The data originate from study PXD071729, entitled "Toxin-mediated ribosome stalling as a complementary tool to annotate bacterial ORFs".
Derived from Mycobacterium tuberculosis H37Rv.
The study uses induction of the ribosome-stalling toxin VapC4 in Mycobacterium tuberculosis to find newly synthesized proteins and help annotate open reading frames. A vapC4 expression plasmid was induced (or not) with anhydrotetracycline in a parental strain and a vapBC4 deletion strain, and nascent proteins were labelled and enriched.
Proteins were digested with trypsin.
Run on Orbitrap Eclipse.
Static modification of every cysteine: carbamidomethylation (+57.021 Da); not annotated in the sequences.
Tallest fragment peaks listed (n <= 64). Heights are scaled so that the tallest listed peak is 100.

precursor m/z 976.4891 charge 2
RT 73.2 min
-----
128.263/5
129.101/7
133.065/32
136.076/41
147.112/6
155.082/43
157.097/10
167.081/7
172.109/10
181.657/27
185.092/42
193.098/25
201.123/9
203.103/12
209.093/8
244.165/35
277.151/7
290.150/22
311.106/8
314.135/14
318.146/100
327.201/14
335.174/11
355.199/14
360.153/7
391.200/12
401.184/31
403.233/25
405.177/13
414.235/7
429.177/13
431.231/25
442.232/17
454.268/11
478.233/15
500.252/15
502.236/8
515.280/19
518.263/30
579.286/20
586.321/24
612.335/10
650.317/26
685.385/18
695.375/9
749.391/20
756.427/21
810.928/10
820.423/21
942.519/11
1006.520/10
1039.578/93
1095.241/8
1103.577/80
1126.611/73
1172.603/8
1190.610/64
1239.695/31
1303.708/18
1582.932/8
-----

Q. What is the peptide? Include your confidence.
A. TTEPGYLSPSVAVATSM(ox)PK
Probability: 0.99

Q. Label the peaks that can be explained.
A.
  129.101 y1-H2O+
  136.076 immonium Y
  147.112 y1+
  185.092 b2-H2O+
  203.103 b2+
  244.165 y2+
  314.135 b3-H2O+
  318.146 internal PGY
  327.201 y3-CH4SO+
  355.199 internal PSVA
  391.200 y3+
  414.235 y4-CH4SO+
  431.231 internal PGYL
  454.268 internal PSVAV
  478.233 y4+
  515.280 y5-CH4SO+
  518.263 internal PGYLS
  579.286 y5+
  586.321 y6-CH4SO+
  650.317 y6+
  685.385 y7-CH4SO+
  749.391 y7+
  756.427 y8-CH4SO+
  820.423 y8+
  942.519 y10-CH4SO+
  1006.520 y10+
  1039.578 y11-CH4SO+
  1103.577 y11+
  1126.611 y12-CH4SO+
  1172.603 y12-H2O+
  1190.610 y12+
  1239.695 y13-CH4SO+

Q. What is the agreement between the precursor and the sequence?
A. Expected m/z 976.4877; deviation +1.4 ppm.